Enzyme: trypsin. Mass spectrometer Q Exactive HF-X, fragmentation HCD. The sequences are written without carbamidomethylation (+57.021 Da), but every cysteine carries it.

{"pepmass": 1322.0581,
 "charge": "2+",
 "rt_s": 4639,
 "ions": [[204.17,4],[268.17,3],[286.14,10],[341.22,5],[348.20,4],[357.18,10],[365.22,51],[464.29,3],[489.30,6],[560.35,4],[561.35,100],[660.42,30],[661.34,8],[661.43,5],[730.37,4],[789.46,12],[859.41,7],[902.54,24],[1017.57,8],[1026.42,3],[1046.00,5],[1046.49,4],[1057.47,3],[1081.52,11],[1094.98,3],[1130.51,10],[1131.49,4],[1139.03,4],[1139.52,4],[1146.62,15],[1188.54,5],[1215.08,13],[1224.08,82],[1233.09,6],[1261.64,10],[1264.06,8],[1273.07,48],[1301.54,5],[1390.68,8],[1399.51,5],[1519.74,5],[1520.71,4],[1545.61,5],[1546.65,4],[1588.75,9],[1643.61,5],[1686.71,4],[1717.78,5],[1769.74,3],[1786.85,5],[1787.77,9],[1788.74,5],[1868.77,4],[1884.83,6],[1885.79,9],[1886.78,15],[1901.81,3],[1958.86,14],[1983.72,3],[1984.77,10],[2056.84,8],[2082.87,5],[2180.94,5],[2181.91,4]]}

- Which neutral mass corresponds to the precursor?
  2642.102 Da, calculated as (m/z − 1.00728) × 2.

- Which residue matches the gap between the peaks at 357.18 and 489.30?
  Gap: 132.12 | Match: lysine (K) with a SILAC label | Residue mass: 132.12

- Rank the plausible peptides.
  * VADAK(+4.03)GDS(+79.97)ES(+79.97)EEDEDLEVPVPSR(+6.02): high

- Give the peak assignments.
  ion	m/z
y2	268.17
y3	365.22
y4	464.29
y5	561.35
y6	660.42
y7	789.46
y8	902.54
y9	1017.57
y10	1146.62
y11	1261.64
y12	1390.68
y13	1519.74
y14	1686.71
b3	286.14
b4	357.18
b5	489.30
b7	661.34
b17	1983.72
y3-NH3	348.20
y14-H3PO4	1588.75
y15-H3PO4	1717.78
y18-H3PO4	2056.84
y19-H3PO4++	1094.98
y20-H3PO4++	1130.51
b8-H3PO4	730.37
b9-H3PO4	859.41
b10-H3PO4	1026.42
b13-H3PO4	1399.51
b15-H3PO4	1643.61
b18-H3PO4	1984.77
b20-H3PO4	2180.94
p-H3PO4++	1273.07
internal AK(+4.03)	204.17